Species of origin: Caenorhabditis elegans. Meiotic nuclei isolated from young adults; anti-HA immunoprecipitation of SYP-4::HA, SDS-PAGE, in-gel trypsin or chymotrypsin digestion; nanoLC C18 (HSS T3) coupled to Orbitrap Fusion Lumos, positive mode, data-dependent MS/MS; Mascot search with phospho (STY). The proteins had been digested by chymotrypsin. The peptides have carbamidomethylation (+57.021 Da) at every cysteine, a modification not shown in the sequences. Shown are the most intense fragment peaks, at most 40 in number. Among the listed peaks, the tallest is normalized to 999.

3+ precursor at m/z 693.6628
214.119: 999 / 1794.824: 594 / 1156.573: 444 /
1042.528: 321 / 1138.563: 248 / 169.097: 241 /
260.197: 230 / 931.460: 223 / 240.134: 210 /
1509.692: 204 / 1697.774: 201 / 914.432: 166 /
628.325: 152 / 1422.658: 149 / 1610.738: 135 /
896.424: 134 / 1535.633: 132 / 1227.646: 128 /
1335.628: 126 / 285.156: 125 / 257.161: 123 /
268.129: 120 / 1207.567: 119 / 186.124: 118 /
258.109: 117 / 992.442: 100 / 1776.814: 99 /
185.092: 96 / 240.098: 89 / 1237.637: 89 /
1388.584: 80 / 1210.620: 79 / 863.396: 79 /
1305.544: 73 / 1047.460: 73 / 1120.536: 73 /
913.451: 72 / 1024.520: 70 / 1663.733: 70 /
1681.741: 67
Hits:
#1 AAAAPSTSSGASKEDEETEKL, 99%
Mods: none | Molecular formula: C84H139N23O38 | Monoisotopic mass: 2077.9651 Da | Share of listed intensity explained: 58% | Backbone bonds with an ion: 12 of 20 | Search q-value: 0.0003 | Protein's organism: Caenorhabditis elegans | Observed mass: 2077.967 Da | Order not fixed by the main ion series: G10-A11, D15-E19, K20-L21
Peak assignments: int AP (169.097); int PS (185.092); a3 (186.124); b3 (214.119); int AAP (240.134); a4 (257.161); y2 (260.197); b4 (285.156); y7 (863.396); y8 (992.442); y9 (1120.536); y10 (1207.567); y12 (1335.628); y13 (1422.658); y14 (1509.692); y15 (1610.738); y16 (1697.774); y17-18 (1776.814); y17 (1794.824)